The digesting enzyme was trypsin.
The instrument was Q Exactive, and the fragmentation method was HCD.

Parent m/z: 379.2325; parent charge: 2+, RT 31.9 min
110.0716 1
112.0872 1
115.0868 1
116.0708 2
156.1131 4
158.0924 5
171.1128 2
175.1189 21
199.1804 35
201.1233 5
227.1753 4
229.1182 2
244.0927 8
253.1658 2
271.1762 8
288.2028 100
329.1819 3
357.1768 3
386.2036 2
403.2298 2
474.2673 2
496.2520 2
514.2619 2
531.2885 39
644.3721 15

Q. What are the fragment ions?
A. 175.1189 is y(1) +R; 288.2028 is y(2) +I; 403.2298 is y(3) +D; 474.2673 is y(4) +A; 531.2885 is y(5) +G; 644.3721 is y(6) +L; 227.1753 is b(2) +LL; 158.0924 is y(1)-NH3; 271.1762 is y(2)-NH3; 386.2036 is y(3)-NH3; 514.2619 is y(5)-NH3; 199.1804 is a(2); 171.1128 is LG internal; 201.1233 is DI-CO internal; 229.1182 is DI internal; 244.0927 is GAD internal; 357.1768 is LGAD internal; 112.0872 is imm. R-NH3

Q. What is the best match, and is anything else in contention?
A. LLGADIR (prob. 90%); else IIGADLR (prob. 5%); else ILGADLR (prob. 5%)